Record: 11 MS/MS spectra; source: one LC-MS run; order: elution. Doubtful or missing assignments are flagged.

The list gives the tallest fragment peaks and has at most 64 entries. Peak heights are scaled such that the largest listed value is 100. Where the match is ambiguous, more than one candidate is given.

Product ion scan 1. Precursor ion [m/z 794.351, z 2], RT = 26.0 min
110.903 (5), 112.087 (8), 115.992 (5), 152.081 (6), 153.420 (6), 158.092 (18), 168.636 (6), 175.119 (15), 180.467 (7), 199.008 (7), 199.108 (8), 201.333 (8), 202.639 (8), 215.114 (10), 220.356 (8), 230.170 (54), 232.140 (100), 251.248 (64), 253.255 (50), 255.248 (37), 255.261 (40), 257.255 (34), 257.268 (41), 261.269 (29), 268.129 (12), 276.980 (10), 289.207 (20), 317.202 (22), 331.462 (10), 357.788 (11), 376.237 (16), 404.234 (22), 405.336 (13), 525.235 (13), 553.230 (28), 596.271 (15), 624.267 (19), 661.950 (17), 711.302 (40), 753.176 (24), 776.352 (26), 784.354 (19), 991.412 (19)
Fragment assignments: y1 +R (175.119), y2 +G (232.140), y8 (776.352), b1 +[+229.1629]-S (317.202), b2 +S (404.234), b3 +C[+45.9877] (553.230), b4 +A (624.267), b5 +S (711.302), y1-NH3 (158.092), y2-NH3 (215.114), a1 (289.207), a2 (376.237), a3 (525.235), a4 (596.271), immonium R-NH3 (112.087), cleaved tag (230.170)
Peptide call: [+229.1629]-SSC[+45.9877]ASTPTSGSDGR
Match confidence: fairly high, 90%
Competing matches: none found

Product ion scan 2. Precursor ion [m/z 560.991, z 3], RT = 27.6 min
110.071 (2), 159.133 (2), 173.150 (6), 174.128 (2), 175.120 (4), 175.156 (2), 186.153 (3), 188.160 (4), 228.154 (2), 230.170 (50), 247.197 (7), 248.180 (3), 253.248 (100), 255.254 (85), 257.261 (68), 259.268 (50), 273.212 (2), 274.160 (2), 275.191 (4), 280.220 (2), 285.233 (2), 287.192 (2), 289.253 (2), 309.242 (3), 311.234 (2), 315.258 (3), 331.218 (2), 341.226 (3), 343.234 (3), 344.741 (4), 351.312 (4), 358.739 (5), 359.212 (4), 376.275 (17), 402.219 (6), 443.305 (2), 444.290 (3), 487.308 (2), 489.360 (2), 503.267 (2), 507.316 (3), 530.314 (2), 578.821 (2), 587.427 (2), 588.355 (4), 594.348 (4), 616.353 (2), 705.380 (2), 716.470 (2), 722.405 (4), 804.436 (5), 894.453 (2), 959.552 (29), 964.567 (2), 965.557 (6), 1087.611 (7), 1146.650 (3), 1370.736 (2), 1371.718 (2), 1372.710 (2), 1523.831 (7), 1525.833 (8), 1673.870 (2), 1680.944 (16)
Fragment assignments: y1 +K(tmt) (376.275), y2 +M (507.316), y3 +S (594.348), y4 +Q (722.405), y6 +GD (894.453), b1 +(tmt)-K(tmt) (587.427), b2 +E (716.470), b2²⁺ (358.739), b5 +AGD (959.552), b6 +Q (1087.611), y4-NH3 (705.380), b7-H2O²⁺ (578.821), precursor (1680.944), cleaved tag (230.170)
Peptide call: (tmt)-K(tmt)EAGDQSMK(tmt)
Match confidence: fairly high, 90%
Competing matches: none found
PTMs: a TMT 6/10/11-plex tag on the N-terminus, a TMT 6/10/11-plex tag on K1 and a TMT 6/10/11-plex tag on K9; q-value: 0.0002

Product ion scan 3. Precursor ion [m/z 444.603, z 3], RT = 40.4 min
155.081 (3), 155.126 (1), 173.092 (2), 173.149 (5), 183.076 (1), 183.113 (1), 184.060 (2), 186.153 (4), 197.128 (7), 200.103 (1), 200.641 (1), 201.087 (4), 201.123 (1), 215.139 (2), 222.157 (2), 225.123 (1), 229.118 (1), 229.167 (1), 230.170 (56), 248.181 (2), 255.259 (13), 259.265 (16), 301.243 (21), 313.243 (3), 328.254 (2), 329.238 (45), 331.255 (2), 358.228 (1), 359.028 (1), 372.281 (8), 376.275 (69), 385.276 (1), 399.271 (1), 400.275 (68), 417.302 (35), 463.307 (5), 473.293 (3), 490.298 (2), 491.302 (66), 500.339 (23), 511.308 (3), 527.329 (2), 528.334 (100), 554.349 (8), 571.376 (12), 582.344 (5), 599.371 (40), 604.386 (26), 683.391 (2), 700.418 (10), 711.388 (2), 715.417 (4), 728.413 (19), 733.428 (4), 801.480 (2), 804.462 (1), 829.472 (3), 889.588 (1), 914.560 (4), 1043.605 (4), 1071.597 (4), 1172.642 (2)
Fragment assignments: y1 +K(tmt) (376.275), y2 +D (491.302), y3 +L (604.386), y4 +E (733.428), y5 +A (804.462), b1 +(tmt)-V (329.238), b2 +A (400.275), b3 +Q (528.334), b4 +A (599.371), b5 +E (728.413), y2-H2O (473.293), y4-H2O (715.417), b3-NH3 (511.308), b4-NH3 (582.344), b5-NH3 (711.388), a1 (301.243), a2 (372.281), a3 (500.339), a4 (571.376), a5 (700.418), internal AE-CO (173.092), internal AE-H2O (183.076), internal AQ (200.103), internal AE (201.087), internal LD-CO (201.123), internal LD (229.118), cleaved tag (230.170)
Peptide call: (tmt)-VAQAELDK(tmt)
Match confidence: high, 99%
Competing matches: none found
PTMs: a TMT 6/10/11-plex tag on the N-terminus and a TMT 6/10/11-plex tag on K8; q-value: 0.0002

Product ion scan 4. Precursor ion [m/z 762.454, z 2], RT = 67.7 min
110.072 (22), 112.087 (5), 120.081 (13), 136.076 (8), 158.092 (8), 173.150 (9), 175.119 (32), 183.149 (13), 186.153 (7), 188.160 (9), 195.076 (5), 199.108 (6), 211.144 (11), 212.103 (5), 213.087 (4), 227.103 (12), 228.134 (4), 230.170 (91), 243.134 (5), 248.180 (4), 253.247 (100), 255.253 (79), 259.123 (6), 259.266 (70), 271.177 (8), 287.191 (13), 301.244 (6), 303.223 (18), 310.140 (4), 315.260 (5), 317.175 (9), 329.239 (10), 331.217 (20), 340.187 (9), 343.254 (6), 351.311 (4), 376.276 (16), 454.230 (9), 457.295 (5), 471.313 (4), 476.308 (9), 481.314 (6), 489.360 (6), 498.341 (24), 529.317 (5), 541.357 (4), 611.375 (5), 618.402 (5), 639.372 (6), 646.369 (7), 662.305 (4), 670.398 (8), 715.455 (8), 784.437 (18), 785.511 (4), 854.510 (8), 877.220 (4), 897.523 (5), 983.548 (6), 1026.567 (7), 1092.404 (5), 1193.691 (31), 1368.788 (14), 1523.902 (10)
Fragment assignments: y1 +R (175.119), y4 +PIL (498.341), y7 +NLE (854.510), y8 +E (983.548), y10 +PL (1193.691), b1 +(tmt)-T (331.217), b3 +PL (541.357), b4 +E (670.398), b5 +N (784.437), b6 +L (897.523), b7 +E (1026.567), y1-NH3 (158.092), y2-NH3 (271.177), y4-NH3 (481.314), a1 (303.223), precursor (1523.902), internal PLE (340.187), internal PLEN (454.230), immonium R-NH3 (112.087), cleaved tag (230.170)
Peptide call: (tmt)-TPLENLEPILR
Match confidence: high, 99%
Competing matches: none found
PTMs: a TMT 6/10/11-plex tag on the N-terminus; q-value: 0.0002

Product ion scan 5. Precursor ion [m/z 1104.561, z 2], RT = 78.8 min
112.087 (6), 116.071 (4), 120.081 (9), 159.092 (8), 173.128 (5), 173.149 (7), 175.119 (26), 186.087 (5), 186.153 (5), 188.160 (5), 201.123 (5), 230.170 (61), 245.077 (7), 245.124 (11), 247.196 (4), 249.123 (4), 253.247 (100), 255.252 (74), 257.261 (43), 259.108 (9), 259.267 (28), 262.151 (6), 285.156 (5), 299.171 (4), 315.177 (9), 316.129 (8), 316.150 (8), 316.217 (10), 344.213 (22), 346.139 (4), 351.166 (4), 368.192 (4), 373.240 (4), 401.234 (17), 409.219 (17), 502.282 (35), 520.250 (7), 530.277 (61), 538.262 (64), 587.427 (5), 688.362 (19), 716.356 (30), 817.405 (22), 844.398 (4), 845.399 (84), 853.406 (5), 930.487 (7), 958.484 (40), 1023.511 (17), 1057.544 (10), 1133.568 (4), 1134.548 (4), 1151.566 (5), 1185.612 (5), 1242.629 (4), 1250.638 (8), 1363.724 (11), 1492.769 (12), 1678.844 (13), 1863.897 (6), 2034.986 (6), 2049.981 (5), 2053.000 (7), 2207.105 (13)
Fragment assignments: y1 +R (175.119), y2 +S (262.151), y3 +F (409.219), y4 +E (538.262), y7 +SID (853.406), y9 +GL (1023.511), y10 +Q (1151.566), y11 +V (1250.638), y12 +I (1363.724), y13 +E (1492.769), y14 +W (1678.844), b1 +(tmt)-N (344.213), b2 +G (401.234), b3 +E (530.277), b4 +W (716.356), b5 +E (845.399), b6 +I (958.484), b7 +V (1057.544), b8 +Q (1185.612), b9 +G (1242.629), y2-NH3 (245.124), y4-H2O (520.250), y10-H2O (1133.568), y10-NH3 (1134.548), a1 (316.217), a2 (373.240), a3 (502.282), a4 (688.362), a5 (817.405), a6 (930.487), internal LS-CO (173.128), internal QG (186.087), internal LS (201.123), internal DE (245.077), internal VQG (285.156), internal QGL (299.171), internal EW (316.129), internal SID (316.150), immonium R-NH3 (112.087), immonium F (120.081), immonium W (159.092), cleaved tag (230.170)
Peptide call: (tmt)-NGEWEIVQGLSIDEFSR
Match confidence: high, 99%
Competing matches: none found
PTMs: a TMT 6/10/11-plex tag on the N-terminus; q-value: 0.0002

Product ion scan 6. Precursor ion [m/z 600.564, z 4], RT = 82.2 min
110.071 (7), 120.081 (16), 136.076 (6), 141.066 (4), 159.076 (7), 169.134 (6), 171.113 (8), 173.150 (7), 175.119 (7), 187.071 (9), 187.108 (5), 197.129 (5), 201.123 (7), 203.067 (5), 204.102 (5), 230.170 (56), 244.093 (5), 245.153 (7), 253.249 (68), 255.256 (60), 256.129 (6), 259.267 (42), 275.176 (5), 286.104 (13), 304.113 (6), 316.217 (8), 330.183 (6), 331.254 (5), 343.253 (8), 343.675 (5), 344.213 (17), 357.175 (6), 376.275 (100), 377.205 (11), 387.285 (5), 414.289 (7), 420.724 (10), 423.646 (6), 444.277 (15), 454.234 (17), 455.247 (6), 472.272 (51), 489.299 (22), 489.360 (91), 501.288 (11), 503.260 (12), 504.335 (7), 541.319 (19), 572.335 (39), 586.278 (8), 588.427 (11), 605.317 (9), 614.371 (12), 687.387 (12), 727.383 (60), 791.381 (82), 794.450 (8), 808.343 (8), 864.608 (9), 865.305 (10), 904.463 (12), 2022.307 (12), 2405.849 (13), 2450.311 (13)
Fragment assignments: y1 +K[+229.1629] (376.275), y2 +I (489.360), y3 +V (588.427), y5 +GC[+45.9877] (794.450), b1 +[+229.1629]-M[+15.9949] (377.205), b3 +LD (605.317), b5 +AD (791.381), b6 +I (904.463), b3-CH4SO (541.319), b5-CH4SO (727.383), internal GEG (244.093), internal TDS-H2O (286.104), internal TDS (304.113), internal IGEG (357.175), cleaved tag (230.170)
Peptide call: [+229.1629]-M[+15.9949]LDADITDSVIGEGC[+45.9877]VIK[+229.1629]
Match confidence: fairly high, 90%
Competing matches: none found

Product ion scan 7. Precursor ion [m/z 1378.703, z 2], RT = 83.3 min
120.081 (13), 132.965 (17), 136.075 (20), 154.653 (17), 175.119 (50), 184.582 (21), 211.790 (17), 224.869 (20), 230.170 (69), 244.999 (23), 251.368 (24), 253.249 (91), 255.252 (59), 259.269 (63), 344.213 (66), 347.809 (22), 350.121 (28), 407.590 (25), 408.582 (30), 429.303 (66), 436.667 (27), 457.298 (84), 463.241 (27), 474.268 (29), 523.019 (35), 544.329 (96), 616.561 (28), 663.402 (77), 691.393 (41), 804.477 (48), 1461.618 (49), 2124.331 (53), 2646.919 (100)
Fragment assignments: y1 +R (175.119), y4 +GLE (474.268), b1 +(tmt)-N (344.213), b2 +L (457.298), b3 +S (544.329), b4 +F (691.393), b5 +I (804.477), a2 (429.303), a4 (663.402), immonium F (120.081), immonium Y (136.075), cleaved tag (230.170)
Peptide call: (tmt)-NLSFIEAASVPLAM(ox)ETAYEGLER
Match confidence: fairly high, 90%
Competing matches: none found
PTMs: a TMT 6/10/11-plex tag on the N-terminus and oxidation on M14; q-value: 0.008

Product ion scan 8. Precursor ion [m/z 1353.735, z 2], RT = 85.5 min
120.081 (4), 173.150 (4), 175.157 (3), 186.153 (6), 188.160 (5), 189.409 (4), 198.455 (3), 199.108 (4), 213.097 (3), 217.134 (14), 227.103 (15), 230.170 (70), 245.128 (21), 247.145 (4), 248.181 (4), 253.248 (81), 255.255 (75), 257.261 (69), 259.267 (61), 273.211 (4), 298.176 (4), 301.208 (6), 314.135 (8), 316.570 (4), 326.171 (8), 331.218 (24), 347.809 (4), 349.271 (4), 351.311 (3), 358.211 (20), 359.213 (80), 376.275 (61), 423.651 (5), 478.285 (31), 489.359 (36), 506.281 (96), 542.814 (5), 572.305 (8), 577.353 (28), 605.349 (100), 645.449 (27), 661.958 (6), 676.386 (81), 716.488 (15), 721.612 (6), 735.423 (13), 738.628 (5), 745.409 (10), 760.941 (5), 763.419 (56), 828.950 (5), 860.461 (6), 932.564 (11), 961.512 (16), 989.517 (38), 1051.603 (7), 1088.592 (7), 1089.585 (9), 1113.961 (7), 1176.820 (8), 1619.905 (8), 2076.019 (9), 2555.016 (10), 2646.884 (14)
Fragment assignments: y1 +K(tmt) (376.275), y2 +L (489.359), y4 +GV (645.449), y5 +A (716.488), y7 +SE (932.564), b1 +(tmt)-E (359.213), b2 +F (506.281), b3 +V (605.349), b4 +A (676.386), b5 +S (763.419), b7 +PE (989.517), b5-H2O (745.409), a1 (331.218), a2 (478.285), a3 (577.353), a5 (735.423), internal PE-CO (199.108), internal PF-CO (217.134), internal PE (227.103), internal PF (245.128), internal FV (247.145), internal SPE (314.135), internal PEV (326.171), internal PFI (358.211), internal PFIVD (572.305), immonium F (120.081), cleaved tag (230.170)
Peptide call: (tmt)-EFVASPEVPFIVDDSEAGVLK(tmt)
Match confidence: high, 99%
Competing matches: none found
PTMs: a TMT 6/10/11-plex tag on the N-terminus and a TMT 6/10/11-plex tag on K21; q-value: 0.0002

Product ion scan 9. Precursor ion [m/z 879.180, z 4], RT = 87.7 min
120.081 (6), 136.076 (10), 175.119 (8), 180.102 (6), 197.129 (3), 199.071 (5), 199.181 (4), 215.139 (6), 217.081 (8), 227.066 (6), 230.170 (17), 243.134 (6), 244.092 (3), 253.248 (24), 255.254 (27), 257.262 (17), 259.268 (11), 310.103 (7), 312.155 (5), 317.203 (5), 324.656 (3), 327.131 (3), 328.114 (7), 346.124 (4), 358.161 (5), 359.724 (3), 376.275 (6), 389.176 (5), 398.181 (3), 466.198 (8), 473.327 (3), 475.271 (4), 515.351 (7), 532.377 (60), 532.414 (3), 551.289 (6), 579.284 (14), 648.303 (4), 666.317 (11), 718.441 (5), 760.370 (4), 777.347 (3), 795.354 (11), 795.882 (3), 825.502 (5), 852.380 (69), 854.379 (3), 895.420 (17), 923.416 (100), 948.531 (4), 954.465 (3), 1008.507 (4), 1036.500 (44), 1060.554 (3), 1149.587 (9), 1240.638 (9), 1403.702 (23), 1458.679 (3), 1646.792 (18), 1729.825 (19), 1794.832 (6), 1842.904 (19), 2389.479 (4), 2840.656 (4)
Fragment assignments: y1 +R (175.119), y2 +K[+229.1629] (532.377), y4 +AD (718.441), y4²⁺ (359.724), y6 +TE (948.531), y8 +YE (1240.638), y9 +Y (1403.702), y12 +GAD (1646.792), b1 +[+229.1629]-S (317.203), b2 +C[+45.9877] (466.198), b3 +I (579.284), b4 +S (666.317), b5 +E (795.354), b6 +G (852.380), b7 +A (923.416), b8 +I (1036.500), b9 +I (1149.587), y2-NH3 (515.351), y7-NH3 (1060.554), y13-CH4SO (1729.825), y14-CH4SO (1842.904), b4-H2O (648.303), b5-H2O (777.347), a3 (551.289), a7 (895.420), a8 (1008.507), internal TL-H2O (197.129), internal SE-H2O (199.071), internal TL (215.139), internal SE (217.081), internal IE (243.134), internal GAD (244.092), internal EDT-H2O (328.114), internal EDT (346.124), internal IED (358.161), immonium Y (136.076), cleaved tag (230.170)
Peptide call: [+229.1629]-SC[+45.9877]ISEGAIIEDTLLM[+15.9949]GADYYETEADK[+229.1629]R
Match confidence: fairly high, 90%
Competing matches: none found

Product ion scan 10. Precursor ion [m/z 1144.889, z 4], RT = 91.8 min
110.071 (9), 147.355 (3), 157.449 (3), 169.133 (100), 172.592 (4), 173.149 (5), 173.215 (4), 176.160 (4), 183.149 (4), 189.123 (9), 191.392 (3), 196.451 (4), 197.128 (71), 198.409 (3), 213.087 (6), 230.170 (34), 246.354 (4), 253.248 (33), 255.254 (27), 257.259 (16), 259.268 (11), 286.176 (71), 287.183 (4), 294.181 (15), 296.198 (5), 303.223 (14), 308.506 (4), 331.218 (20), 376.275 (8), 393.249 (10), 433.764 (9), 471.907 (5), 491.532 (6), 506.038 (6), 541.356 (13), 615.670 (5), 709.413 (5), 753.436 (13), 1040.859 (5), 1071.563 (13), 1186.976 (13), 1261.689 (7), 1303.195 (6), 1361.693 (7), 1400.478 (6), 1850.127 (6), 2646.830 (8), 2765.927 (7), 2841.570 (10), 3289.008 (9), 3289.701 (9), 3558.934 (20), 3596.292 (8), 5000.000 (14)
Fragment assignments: y2 +VA (189.123), y3 +P (286.176), b1 +(tmt)-T (331.218), b3 +PL (541.356), b5 +PD (753.436), b11²⁺ (709.413), a1 (303.223), internal PVP (294.181), internal VPV (296.198), internal VPVP (393.249), immonium H (110.071), cleaved tag (230.170)
Peptide call: (tmt)-TPLPDIVTIHTPK(tmt)EEEEYIRPAAVVANDIEVPVPVPVA
Match confidence: low, 60%
Competing matches: none found

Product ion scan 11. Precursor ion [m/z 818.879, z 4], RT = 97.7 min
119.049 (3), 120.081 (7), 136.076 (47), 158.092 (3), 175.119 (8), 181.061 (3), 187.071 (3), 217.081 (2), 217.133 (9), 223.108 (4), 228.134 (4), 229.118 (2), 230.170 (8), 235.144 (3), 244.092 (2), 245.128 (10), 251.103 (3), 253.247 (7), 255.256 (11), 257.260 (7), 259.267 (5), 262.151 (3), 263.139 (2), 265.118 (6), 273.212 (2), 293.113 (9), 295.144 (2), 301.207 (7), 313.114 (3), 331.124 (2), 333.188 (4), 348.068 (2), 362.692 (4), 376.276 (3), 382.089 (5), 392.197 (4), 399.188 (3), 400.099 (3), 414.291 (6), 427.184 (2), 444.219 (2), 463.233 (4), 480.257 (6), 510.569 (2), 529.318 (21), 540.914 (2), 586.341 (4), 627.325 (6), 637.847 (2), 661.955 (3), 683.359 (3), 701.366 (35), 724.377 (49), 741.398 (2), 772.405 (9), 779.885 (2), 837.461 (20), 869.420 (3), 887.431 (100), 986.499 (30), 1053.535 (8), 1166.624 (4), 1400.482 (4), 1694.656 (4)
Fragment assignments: y1 +R (175.119), y2 +S (262.151), y3 +A (333.188), y4 +F (480.257), y5 +F (627.325), y6 +P (724.377), y6²⁺ (362.692), y7 +L (837.461), y9 +TD (1053.535), y10 +L (1166.624), b1 +[+229.1629]-A (301.207), b2 +L (414.291), b3 +D (529.318), b4 +G (586.341), b5 +D (701.366), b6 +A (772.405), b7 +D (887.431), b8 +V (986.499), y1-NH3 (158.092), y4-NH3 (463.233), b5-H2O (683.359), b7-H2O (869.420), a1 (273.212), internal DA (187.071), internal TD (217.081), internal PF-CO (217.133), internal SY-CO (223.108), internal VQ (228.134), internal LD (229.118), internal VY-CO (235.144), internal GDA (244.092), internal PF (245.128), internal SY (251.103), internal VY (263.139), internal YE-CO (265.118), internal YE (293.113), internal FF (295.144), internal QSD-H2O (313.114), internal QSD (331.124), internal C[+45.9877]SY-H2O (382.089), internal PFF (392.197), internal C[+45.9877]SY (400.099), immonium F (120.081), immonium Y (136.076), cleaved tag (230.170)
Peptide call: [+229.1629]-ALDGDADVYEC[+45.9877]SYVQSDLTDLPFFASR
Match confidence: fairly high, 90%
Competing matches: none found

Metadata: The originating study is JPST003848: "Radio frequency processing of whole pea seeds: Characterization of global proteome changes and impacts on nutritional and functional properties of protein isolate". The analysed material came from Lathyrus oleraceus subsp. oleraceus. Conditions of this sample: material: seed protein isolate. The peptides result from digestion with trypsin. MS/MS acquired on Q Exactive.